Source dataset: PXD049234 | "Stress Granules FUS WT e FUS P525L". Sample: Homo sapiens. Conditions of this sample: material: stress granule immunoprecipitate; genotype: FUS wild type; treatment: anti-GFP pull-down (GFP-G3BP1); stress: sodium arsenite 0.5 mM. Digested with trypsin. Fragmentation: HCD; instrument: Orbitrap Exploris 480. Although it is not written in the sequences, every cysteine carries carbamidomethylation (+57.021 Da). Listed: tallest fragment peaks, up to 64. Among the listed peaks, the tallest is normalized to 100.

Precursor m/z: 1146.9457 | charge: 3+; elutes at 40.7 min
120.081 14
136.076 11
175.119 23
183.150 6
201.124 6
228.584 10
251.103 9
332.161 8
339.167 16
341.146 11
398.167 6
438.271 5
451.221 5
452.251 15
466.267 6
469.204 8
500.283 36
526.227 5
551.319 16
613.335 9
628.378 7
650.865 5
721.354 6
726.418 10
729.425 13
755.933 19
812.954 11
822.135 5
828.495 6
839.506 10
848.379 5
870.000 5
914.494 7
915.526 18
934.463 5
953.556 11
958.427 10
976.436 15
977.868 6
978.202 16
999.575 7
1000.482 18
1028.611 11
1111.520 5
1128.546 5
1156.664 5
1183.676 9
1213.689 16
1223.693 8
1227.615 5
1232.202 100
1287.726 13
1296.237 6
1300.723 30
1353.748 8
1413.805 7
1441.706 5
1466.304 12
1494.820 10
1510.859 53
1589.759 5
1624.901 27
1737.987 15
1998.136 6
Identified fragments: immonium F = 120.081 | immonium Y = 136.076 | y1 = 175.119 | int VT = 201.124 | b2 = 251.103 | b3-H2O = 332.161 | int DQP = 341.146 | int IINP = 438.271 | b4 = 451.221 | int PPTGI = 466.267 | int PGADQ = 469.204 | y4 = 500.283 | int PPTGIF = 613.335 | y5 = 628.378 | y12^2 = 650.865 | y6 = 729.425 | y14^2 = 755.933 | y15^2 = 812.954 | y7 = 828.495 | b9 = 848.379 | y8 = 915.526 | b10-H2O = 958.427 | b10 = 976.436 | y18^2 = 999.575 | y9 = 1028.611 | y10 = 1156.664 | y22^2 = 1183.676 | y11 = 1213.689 | y23-NH3^2 = 1223.693 | y23^2 = 1232.202 | y24-NH3^2 = 1287.726 | y24^2 = 1296.237 | y12 = 1300.723 | y25^2 = 1353.748 | y13 = 1413.805 | b15 = 1441.706 | y28^2 = 1466.304 | y29^2 = 1494.820 | y14 = 1510.859 | y15 = 1624.901 | y16 = 1737.987 | y18 = 1998.136
Putative peptide: YSVTGPGADQPPTGIFIINPISGQLSVTKPLDR (99%)
Modified residues: none | Chemical formula: C155H248N40O48 | Theoretical neutral mass: 3437.8195 Da | Precursor error: -1.2 ppm | Intensity explained: 76% | Backbone bonds with an ion: 22 of 32 | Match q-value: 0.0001 | Species: Homo sapiens